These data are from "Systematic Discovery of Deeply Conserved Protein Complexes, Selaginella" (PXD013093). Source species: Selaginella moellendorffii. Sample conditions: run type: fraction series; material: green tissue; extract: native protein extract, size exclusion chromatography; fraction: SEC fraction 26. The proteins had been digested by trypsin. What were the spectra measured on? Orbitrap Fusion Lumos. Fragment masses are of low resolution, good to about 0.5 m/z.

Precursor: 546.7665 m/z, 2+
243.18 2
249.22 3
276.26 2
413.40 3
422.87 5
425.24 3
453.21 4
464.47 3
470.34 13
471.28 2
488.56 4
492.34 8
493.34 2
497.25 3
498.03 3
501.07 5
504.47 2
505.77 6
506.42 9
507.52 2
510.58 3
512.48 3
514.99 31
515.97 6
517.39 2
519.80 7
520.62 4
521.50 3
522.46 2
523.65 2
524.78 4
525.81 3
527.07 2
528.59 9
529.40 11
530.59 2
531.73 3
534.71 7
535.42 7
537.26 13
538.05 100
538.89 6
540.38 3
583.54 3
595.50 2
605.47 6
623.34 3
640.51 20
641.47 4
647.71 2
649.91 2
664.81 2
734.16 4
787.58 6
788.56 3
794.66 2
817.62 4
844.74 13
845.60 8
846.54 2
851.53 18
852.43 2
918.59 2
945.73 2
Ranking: {"M[+15.9949]TGFGLGHTR": "99%"}
Monoisotopic mass: 1091.5182 Da; Precursor mass error: +0.2 ppm; Cleavages seen: 8 of 9; Protein: ATP synthase subunit alpha (atp1, F2YIA2); Residues: 16-25; Species: Selaginella moellendorffii; Residues the ladder does not order: M1-T2
Ions assigned:
  249.22 b2
  276.26 y2
  413.40 y3
  425.24 a4
  470.34 y4
  471.28 y4 isotope
  492.34 b5-H2O
  493.34 b5-H2O isotope
  538.05 precursor-H2O++
  583.54 y5
  605.47 b6-H2O
  640.51 y6
  641.47 y6 isotope
  787.58 y7
  788.56 y7 isotope
  817.62 b8
  844.74 y8
  845.60 y8 isotope
  918.59 b9